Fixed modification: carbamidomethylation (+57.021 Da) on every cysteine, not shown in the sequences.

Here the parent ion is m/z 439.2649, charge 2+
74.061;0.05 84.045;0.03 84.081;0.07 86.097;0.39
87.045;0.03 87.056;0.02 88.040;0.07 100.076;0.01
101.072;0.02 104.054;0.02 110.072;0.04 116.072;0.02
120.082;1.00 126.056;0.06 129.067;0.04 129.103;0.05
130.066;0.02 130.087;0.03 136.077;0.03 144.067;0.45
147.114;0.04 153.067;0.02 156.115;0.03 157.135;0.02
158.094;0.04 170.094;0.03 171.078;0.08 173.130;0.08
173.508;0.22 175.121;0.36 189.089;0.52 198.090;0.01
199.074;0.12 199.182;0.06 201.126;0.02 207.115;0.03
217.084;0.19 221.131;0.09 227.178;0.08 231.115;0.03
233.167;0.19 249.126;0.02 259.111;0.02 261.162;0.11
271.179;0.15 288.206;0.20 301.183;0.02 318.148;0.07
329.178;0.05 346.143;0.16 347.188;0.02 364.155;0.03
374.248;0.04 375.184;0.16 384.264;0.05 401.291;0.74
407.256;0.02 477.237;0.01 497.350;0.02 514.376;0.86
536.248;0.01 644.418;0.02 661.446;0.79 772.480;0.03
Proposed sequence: DTFLILR
P(correct): 99%
Intensity explained: 77%; Bond coverage: 5 of 6; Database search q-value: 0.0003; Protein match: Phospho-2-dehydro-3-deoxyheptonate aldolase, phenylalanine-inhibited (ARO3, P14843); Position in protein: 236-242; Order taken from the database: D1-T2
Marked peaks: 74.061 (imm(T)) | 86.097 (imm(L/I)) | 88.040 (a1) | 120.082 (imm(F)) | 158.094 (y1-17) | 175.121 (y1) | 189.089 (a2) | 199.074 (b2-18) | 199.182 (internal-LI-28) | 217.084 (b2) | 221.131 (internal-TF-28) | 227.178 (internal-LI) | 231.115 (internal-TF-18) | 233.167 (internal-FL-28) | 249.126 (internal-TF) | 261.162 (internal-FL) | 271.179 (y2-17) | 288.206 (y2) | 346.143 (b3-18) | 364.155 (b3) | 374.248 (internal-FLI) | 384.264 (y3-17) | 401.291 (y3) | 477.237 (b4) | 497.350 (y4-17) | 514.376 (y4) | 644.418 (y5-17) | 661.446 (y5)

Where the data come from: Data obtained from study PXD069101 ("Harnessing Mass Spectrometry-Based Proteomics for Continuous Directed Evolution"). The analysed material came from Saccharomyces cerevisiae. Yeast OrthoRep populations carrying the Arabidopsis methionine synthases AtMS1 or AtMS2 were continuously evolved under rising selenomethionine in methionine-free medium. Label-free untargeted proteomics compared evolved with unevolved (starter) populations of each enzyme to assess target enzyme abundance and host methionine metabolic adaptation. Experimental condition: method: nano C18 LC, Orbitrap Fusion DDA, label-free. Protease used: trypsin. The experiment used HCD for fragmentation.